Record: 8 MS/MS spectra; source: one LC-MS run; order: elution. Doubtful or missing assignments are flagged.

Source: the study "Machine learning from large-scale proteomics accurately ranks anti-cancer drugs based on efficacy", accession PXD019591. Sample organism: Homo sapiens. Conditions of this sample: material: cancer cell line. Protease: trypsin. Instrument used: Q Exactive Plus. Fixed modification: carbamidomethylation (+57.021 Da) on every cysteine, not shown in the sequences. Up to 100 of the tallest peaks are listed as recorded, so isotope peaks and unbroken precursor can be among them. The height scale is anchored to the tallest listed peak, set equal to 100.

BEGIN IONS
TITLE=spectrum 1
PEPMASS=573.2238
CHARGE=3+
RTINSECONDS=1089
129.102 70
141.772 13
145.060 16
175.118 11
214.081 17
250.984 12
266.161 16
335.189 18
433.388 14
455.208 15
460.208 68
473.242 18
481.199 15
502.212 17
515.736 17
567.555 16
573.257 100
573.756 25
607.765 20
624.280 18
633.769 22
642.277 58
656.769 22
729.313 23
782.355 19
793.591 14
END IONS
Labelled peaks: 129.102 [y1-H2O+]; 145.060 [b2+]; 214.081 [b3-H2O+]; 335.189 [y3+]; 460.208 [y9++]; 567.555 [prec-NH3+++]; 607.765 [y12-H3PO4++]; 624.280 [y6+]; 656.769 [y12++]; 782.355 [y8+]
Top candidate: GSSSSS(+79.97)PEHSASSDSTK - strong, 85%
Modifications: phosphorylation on S6; Chemical formula: C62H101N20O35P; Explained intensity: 42%; Bond coverage: 6 of 16

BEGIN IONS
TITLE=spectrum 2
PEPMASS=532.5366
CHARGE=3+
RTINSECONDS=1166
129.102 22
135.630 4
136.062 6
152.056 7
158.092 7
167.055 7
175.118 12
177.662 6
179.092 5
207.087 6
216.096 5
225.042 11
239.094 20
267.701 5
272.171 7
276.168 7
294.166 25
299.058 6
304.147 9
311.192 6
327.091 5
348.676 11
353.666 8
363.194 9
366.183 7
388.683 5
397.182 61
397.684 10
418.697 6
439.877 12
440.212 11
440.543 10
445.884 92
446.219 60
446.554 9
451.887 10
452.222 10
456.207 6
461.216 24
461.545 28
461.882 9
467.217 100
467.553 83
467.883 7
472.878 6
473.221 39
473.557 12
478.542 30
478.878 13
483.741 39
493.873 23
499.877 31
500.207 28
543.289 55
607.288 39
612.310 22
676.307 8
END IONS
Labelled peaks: 158.092 [y1-NH3+]; 175.118 [y1+]; 276.168 [y2+]; 294.166 [b2+]; 304.147 [y5++]; 363.194 [y3+]; 499.877 [prec-H3PO4+++]; 500.207 [prec-H3PO4+++ 13C]; 543.289 [y5-CH4SO+]; 607.288 [y5+]; 676.307 [y6-H3PO4+]
Top candidate: RHSHS(+79.97)HS(+79.97)PM(+15.99)STR - weak, 60%; or RHS(+79.97)HSHS(+79.97)PM(+15.99)STR - very weak, 35%
Too few site-determining ions to place the modification firmly.

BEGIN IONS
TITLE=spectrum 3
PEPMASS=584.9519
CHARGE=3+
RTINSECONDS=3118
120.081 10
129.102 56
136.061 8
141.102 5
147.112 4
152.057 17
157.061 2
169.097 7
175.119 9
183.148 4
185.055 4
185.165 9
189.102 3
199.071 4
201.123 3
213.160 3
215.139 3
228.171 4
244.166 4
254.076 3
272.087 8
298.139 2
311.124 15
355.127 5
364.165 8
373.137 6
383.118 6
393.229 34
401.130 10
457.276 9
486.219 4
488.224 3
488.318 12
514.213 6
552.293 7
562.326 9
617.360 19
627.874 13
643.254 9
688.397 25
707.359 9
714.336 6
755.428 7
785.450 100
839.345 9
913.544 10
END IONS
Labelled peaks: 141.102 [int(PA-CO)]; 169.097 [int(PA)]; 175.119 [y1+]; 185.055 [b2-H3PO4+]; 201.123 [int(SL)]; 228.171 [int(VK)]; 272.087 [b3-H3PO4+]; 298.139 [int(PAE)]; 393.229 [y7++]; 401.130 [b4-H3PO4+]; 457.276 [y8++]; 488.318 [y4+]; 514.213 [b5-H3PO4+]; 552.293 [prec-H3PO4+++]; 562.326 [y10-H2O++]; 617.360 [y5+]; 627.874 [y11++]; 643.254 [b6-H3PO4+]; 688.397 [y6+]; 785.450 [y7+]; 913.544 [y8+]
Top candidate: S(+79.97)DSELEVKPAESLLR - moderate, 80%; or SDS(+79.97)ELEVKPAESLLR - very weak, 15%
Too few site-determining ions to place the modification firmly.

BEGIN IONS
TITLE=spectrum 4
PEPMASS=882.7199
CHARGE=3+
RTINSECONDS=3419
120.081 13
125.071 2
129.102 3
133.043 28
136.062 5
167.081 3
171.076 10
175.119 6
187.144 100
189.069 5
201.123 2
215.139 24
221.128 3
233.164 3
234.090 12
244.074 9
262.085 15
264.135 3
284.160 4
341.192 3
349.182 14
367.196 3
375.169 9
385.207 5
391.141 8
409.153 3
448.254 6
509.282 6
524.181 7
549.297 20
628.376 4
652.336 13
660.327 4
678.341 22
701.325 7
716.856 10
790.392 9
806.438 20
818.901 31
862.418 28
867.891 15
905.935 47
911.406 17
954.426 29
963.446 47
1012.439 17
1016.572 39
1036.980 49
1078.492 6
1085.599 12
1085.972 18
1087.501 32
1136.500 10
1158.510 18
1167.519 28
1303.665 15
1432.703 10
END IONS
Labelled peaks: 120.081 [F immonium]; 133.043 [C(cam) immonium]; 175.119 [y1+]; 187.144 [a2+]; 201.123 [int(TV)]; 215.139 [b2+]; 234.090 [int(CT-CO)]; 244.074 [int(CT-H2O)]; 262.085 [int(CT)]; 349.182 [y3+]; 375.169 [b3+]; 391.141 [int(CTF-H2O)]; 409.153 [int(CTF)]; 448.254 [y4+]; 524.181 [int(CTFD)]; 549.297 [y5+]; 652.336 [y12-H3PO4++]; 660.327 [y6-H2O+]; 678.341 [y6+]; 701.325 [y12++]; 716.856 [y13-H3PO4++]; 790.392 [y14-H3PO4++]; 806.438 [y7+]; 818.901 [y15-H3PO4++]; 862.418 [y16-H3PO4++]; 867.891 [y15++]; 905.935 [y17-H3PO4++]; 911.406 [y16++]; 963.446 [y18-H3PO4++]; 1012.439 [y18++]; 1016.572 [y9+]; 1036.980 [y19-H3PO4++]; 1085.599 [y10-H3PO4+]; 1085.972 [y19++]; 1087.501 [y20-H3PO4++]; 1136.500 [y20++]; 1167.519 [y21-H3PO4++]; 1303.665 [y12-H3PO4+]; 1432.703 [y13-H3PO4+]
Top candidate: TICTFDSSGFESMS(+79.97)PIKETVSSR - strong, 95%
Modifications: phosphorylation on S14; Chemical formula: C108H173N28O43PS2; Explained intensity: 87%; Bond coverage: 14 of 22

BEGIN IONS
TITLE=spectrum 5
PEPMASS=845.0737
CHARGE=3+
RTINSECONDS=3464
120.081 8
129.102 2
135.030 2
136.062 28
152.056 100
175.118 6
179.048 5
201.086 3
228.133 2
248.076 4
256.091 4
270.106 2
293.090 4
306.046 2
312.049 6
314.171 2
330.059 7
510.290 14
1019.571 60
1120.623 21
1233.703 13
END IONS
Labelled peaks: 120.081 [F immonium]; 175.118 [y1+]; 201.086 [int(AE)]; 256.091 [b3-H3PO4+]; 314.171 [int(EAI)]; 510.290 [y8++]; 1019.571 [y8+]; 1120.623 [y9+]; 1233.703 [y10+]
Top candidate: AS(+79.97)DSAEAIEAFQLTPQQQHLIR - weak, 40%; or ASDS(+79.97)AEAIEAFQLTPQQQHLIR - very weak, 20%
Too few site-determining ions to place the modification firmly.

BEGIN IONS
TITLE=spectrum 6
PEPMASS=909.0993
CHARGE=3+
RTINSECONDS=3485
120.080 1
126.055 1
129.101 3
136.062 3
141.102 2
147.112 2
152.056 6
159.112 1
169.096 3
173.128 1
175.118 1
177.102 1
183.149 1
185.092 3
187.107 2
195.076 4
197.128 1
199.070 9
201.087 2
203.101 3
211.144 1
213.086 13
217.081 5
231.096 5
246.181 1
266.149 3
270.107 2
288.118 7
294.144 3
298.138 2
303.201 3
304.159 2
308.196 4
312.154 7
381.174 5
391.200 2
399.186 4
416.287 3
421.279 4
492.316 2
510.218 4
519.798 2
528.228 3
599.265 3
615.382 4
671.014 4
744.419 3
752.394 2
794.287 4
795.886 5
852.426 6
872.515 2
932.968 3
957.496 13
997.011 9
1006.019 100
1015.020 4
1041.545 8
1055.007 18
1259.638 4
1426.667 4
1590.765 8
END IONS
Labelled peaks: 120.080 [F immonium]; 129.101 [y1-H2O+]; 141.102 [int(AP-CO)]; 147.112 [y1+]; 159.112 [int(VS-CO)]; 169.096 [int(AP)]; 183.149 [int(PL-CO)]; 187.107 [int(VS)]; 199.070 [int(SE-H2O)]; 201.087 [int(EA)]; 203.101 [a2+]; 211.144 [int(PL)]; 213.086 [b2-H2O+]; 217.081 [int(SE)]; 231.096 [b2+]; 246.181 [y2+]; 266.149 [int(APP)]; 270.107 [int(SEA-H2O)]; 288.118 [int(SEA)]; 298.138 [int(EAP)]; 303.201 [y3+]; 308.196 [y6++]; 312.154 [b3-H2O+]; 399.186 [b4-H2O+]; 416.287 [y4+]; 421.279 [int(PPLL)]; 528.228 [b5-H2O+]; 599.265 [b6-H2O+]; 615.382 [y6+]; 744.419 [y7+]; 795.886 [y14-H3PO4++]; 852.426 [y15-H3PO4++]; 872.515 [y8+]; 957.496 [y17-H3PO4++]; 1006.019 [y18-H3PO4++]; 1041.545 [y19-H3PO4++]; 1055.007 [y18++]; 1259.638 [y11+]; 1590.765 [y14-H3PO4+]
Top candidate: ETVSEAPPLLFS(+79.97)DEEEKEAQLGVK - very strong, 99%
Modifications: phosphorylation on S12; Chemical formula: C116H186N27O46P; Explained intensity: 79%; Bond coverage: 10 of 23

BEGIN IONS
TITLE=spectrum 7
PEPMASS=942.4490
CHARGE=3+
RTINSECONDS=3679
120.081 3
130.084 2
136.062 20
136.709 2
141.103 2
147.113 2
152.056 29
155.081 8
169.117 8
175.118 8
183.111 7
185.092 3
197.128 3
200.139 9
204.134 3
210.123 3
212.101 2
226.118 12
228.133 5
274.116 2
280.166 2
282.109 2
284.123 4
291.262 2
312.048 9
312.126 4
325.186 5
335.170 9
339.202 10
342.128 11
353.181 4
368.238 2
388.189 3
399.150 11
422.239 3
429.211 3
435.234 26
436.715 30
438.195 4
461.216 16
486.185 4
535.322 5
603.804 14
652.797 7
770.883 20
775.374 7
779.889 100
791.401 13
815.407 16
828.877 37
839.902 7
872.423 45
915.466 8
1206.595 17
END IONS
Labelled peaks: 130.084 [y1-NH3+]; 147.113 [y1+]; 155.081 [b2+]; 185.092 [int(SP)]; 204.134 [y2+]; 226.118 [int(APG)]; 274.116 [int(SW)]; 284.123 [b3+]; 342.128 [int(PED)]; 353.181 [int(PGPT)]; 399.150 [b4+]; 461.216 [y4+]; 486.185 [b5+]; 603.804 [y12-H3PO4++]; 652.797 [y12++]; 779.889 [y16-H3PO4++]; 815.407 [y17-H3PO4++]; 828.877 [y16++]; 915.466 [y19-H3PO4++]; 1206.595 [y12-H3PO4+]
Top candidate: GPEDSWLLLSAPGPTPASPRPAS(+79.97)PCGK - moderate, 70%; or GPEDSWLLLSAPGPTPAS(+79.97)PRPASPCGK - very weak, 20%
Too few site-determining ions to place the modification firmly.

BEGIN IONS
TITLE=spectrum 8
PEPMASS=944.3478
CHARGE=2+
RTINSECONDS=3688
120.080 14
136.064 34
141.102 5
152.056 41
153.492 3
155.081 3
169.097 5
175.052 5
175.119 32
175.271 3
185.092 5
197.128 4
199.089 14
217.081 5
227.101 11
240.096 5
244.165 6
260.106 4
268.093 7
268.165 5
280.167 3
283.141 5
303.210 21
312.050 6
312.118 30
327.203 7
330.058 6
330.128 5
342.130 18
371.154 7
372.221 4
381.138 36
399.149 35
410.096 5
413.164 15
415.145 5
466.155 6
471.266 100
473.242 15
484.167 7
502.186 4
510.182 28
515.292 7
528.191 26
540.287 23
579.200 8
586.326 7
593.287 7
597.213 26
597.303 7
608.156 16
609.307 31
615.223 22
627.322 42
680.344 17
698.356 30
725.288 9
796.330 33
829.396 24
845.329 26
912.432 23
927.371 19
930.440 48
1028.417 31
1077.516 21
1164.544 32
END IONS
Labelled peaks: 120.080 [F immonium]; 141.102 [int(PA-CO)]; 169.097 [int(PA)]; 175.119 [y1+]; 217.081 [int(ES)]; 312.118 [b3-H2O+]; 330.128 [b3+]; 399.149 [b4-H3PO4+]; 471.266 [y4+]; 528.191 [b5-H3PO4+]; 540.287 [y5-H3PO4+]; 608.156 [b5-H2O+]; 615.223 [b6-H3PO4+]; 627.322 [y6-H3PO4+]; 698.356 [y7-H3PO4+]; 725.288 [y6+]; 796.330 [y7+]; 829.396 [y8-H3PO4+]; 927.371 [y8+]; 930.440 [y9-H3PO4+]; 1028.417 [y9+]; 1077.516 [y10-H3PO4+]; 1164.544 [y11-H3PO4+]
Top candidate: (+42.01)-AESS(+79.97)ESFTMASS(+79.97)PAQR - weak, 50%; or (+42.01)-AES(+79.97)SESFTMASS(+79.97)PAQR - weak, 50%
Too few site-determining ions to place the modification firmly.